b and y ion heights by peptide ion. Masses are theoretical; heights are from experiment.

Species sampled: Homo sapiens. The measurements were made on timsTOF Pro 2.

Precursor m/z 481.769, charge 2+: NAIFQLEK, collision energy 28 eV
1. 276.155  18 y2
2. 299.171  23 b3
3. 389.239  16 y3
4. 446.240  9 b4
5. 517.298  14 y4
6. 574.298  11 b5
7. 664.366  79 y5
8. 687.382  12 b6
9. 777.451  100 y6
10. 816.425  3 b7
11. 848.488  22 y7

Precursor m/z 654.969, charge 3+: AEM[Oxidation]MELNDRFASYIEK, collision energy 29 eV
1. 201.087  20 b2
2. 348.122  42 b3
3. 389.239  29 y3
4. 479.163  18 b4
5. 564.788  20 y9^2
6. 608.205  30 b5
7. 621.809  25 y10^2
8. 627.268  27 b10^2
9. 639.335  10 y5
10. 678.351  24 y11^2
11. 710.372  8 y6
12. 742.873  51 y12^2
13. 787.834  21 b13^2
14. 808.393  100 y13^2
15. 857.440  15 y7
16. 881.911  58 y14^2
17. 946.432  34 y15^2
18. 950.359  10 b8

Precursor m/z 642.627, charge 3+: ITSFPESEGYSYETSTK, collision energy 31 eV
1. 302.171  38 b3
2. 364.677  58 y6^2
3. 408.193  57 y7^2
4. 436.240  42 y4
5. 449.239  35 b4
6. 489.724  51 y8^2
7. 546.292  25 b5
8. 565.283  44 y5
9. 675.335  17 b6
10. 728.346  78 y6
11. 739.320  100 y13^2
12. 812.854  41 y14^2
13. 815.378  53 y7
14. 856.370  30 y15^2
15. 891.409  44 b8
16. 948.431  30 b9
17. 978.441  38 y8
18. 1035.463  43 y9
19. 1111.494  29 b10
20. 1164.505  42 y10
21. 1198.526  28 b11
22. 1251.538  29 y11
23. 1380.580  44 y12
24. 1477.633  18 y13

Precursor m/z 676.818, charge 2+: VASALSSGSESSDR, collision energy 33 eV
1. 258.145  40 b3
2. 329.182  54 b4
3. 377.178  83 y3
4. 442.266  83 b5
5. 593.253  49 y5
6. 616.330  46 b7
7. 680.285  24 y6
8. 737.306  100 y7
9. 760.384  62 b9
10. 824.338  54 y8
11. 911.370  93 y9
12. 1024.454  59 y10
13. 1063.490  22 b12
14. 1095.491  25 y11
15. 1182.523  52 y12
16. 1253.560  61 y13

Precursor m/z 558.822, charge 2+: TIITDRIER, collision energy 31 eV
1. 215.139  83 b2
2. 304.162  64 y2
3. 429.271  55 b4
4. 573.347  44 y4
5. 700.399  100 b6
6. 789.421  18 y6
7. 813.483  59 b7
8. 902.505  63 y7
9. 942.525  69 b8

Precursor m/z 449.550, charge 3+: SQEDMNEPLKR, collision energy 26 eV
1. 257.179  41 y4^2
2. 303.214  36 y2
3. 378.722  43 y6^2
4. 416.298  47 y3
5. 444.242  55 y7^2
6. 460.167  31 b4
7. 501.755  38 y8^2
8. 513.351  87 y4
9. 566.277  100 y9^2
10. 591.208  48 b5
11. 642.393  31 y5
12. 756.436  21 y6
13. 887.477  20 y7

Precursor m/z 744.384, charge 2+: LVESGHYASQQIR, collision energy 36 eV
1. 416.262  79 y3
2. 486.256  33 b5
3. 544.320  53 y4
4. 623.315  100 b6
5. 631.352  100 y5
6. 702.389  84 y6
7. 786.378  31 b7
8. 865.453  63 y7
9. 1002.512  52 y8
10. 1059.533  55 y9
11. 1072.506  63 b10
12. 1146.565  13 y10
13. 1200.564  32 b11
14. 1275.608  45 y11